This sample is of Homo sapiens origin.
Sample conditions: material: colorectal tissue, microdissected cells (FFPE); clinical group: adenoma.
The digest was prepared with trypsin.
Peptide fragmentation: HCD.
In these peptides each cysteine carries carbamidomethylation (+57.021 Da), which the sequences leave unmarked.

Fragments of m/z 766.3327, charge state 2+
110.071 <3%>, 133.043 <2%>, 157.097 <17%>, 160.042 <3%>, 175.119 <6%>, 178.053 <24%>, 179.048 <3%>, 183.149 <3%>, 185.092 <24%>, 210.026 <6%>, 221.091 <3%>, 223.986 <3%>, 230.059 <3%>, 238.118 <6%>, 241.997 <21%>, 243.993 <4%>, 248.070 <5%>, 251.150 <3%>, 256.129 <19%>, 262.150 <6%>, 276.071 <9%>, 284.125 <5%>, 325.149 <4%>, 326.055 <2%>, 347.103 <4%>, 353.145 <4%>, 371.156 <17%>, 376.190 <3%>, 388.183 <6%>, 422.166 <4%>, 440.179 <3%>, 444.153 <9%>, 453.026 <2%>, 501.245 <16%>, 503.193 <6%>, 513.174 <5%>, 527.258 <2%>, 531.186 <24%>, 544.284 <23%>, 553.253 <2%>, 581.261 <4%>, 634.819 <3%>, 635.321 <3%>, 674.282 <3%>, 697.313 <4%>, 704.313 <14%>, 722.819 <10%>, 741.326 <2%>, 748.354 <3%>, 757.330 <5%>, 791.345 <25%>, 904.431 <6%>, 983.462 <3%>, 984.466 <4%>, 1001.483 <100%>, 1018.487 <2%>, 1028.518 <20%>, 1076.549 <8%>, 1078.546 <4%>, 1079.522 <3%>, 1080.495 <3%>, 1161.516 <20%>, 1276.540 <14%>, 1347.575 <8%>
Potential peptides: {"SPAN[+0.9840]CPLSCPANSR": 0.99}
Theoretical neutral mass: 1530.6555 Da; Precursor error: -3.0 ppm; Precursor neutral mass: 1530.651 Da; Residues whose order the peaks leave open: P10-A11
Identified fragments: 133.043: imm. C(cam), 157.097: a2, 175.119: y1, 185.092: b2, 230.059: int SC-H2O, 238.118: b3-H2O, 248.070: int SC, 256.129: b3, 262.150: y2, 284.125: int PAN[+0.9840], 347.103: int AN[+0.9840]C, 353.145: b4-H2O, 371.156: b4, 376.190: y3, 444.153: int PAN[+0.9840]C, 501.245: y9++, 503.193: a5, 513.174: b5-H2O, 527.258: y5-NH3, 531.186: b5, 544.284: y5, 581.261: y10++, 704.313: y6, 722.819: y13++, 741.326: b7, 757.330: precursor-H2O++, 791.345: y7, 904.431: y8, 1001.483: y9, 1161.516: y10, 1276.540: y11, 1347.575: y12